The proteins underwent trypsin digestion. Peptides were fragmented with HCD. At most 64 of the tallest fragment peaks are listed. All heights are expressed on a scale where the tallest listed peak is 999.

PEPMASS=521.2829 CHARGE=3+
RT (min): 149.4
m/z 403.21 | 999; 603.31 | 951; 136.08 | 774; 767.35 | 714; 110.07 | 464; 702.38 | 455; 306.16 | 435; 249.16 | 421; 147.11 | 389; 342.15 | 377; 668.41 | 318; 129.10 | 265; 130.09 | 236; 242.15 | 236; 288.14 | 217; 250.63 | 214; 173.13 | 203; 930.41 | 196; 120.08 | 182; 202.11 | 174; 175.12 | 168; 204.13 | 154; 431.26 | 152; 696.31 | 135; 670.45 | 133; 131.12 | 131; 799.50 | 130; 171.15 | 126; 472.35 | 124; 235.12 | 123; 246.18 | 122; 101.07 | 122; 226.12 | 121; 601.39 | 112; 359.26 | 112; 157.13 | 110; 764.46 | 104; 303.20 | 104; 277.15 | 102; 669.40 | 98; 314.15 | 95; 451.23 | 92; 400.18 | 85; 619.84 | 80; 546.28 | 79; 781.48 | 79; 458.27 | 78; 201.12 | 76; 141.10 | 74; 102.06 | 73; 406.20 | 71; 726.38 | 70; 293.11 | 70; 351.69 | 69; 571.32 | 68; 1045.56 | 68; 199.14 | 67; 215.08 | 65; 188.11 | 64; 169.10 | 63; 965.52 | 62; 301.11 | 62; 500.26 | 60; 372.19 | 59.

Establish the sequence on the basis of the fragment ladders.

A precursor at m/z 521.2829 with charge 3+ means a neutral mass of 1560.827 Da.

y ions, from the C-terminus, starting at water plus a proton (19.018):
y1 147.11: +128.09 = K
y2 246.18: +99.07 = V
y3 359.26: +113.08 = L/I
y4 472.35: +113.09 = L/I
y5 601.39: +129.04 = E
y6 764.46: +163.07 = Y
Subtract the last y ion from the whole peptide (MH+): 797.37 = residues left unassigned

b ladder (N-terminus first), start = proton (1.007):
b2 235.12: +234.11 = a gap consistent with A + Y, or F + S, or H + P
b3 306.16: +71.04 = A
b4 403.21: +97.05 = P
b5 500.26: +97.05 = P

Between the cleavages of b 500.26 and y 764.46, by the precursor mass: 298.12 = residues left unassigned

From these steps alone: <234.11>APP<298.12>YELLVK. L = Leu or Ile.

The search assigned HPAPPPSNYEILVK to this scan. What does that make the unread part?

The gap of 234.11 is HP, calculated 234.112.
The gap of 298.12 is PSN, calculated 298.128.
Calculated mass 1560.830 Da; observed 1560.827 Da.

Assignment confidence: 99%
Peak labels: 147.11: y_1, 246.18: y_2, 359.26: y_3, 472.35: y_4, 601.39: y_5, 764.46: y_6, 235.12: b_2, 306.16: b_3, 403.21: b_4, 202.11: b_4^2+, 500.26: b_5, 250.63: b_5^2+, 129.10: y_1-18, 130.09: y_1-17, 1045.56: y_9-17, 571.32: y_10-18^2+, 619.84: y_11-18^2+, 288.14: b_3-18, 406.20: int. YEI, 102.06: E immonium, 110.07: H immonium, 136.08: Y immonium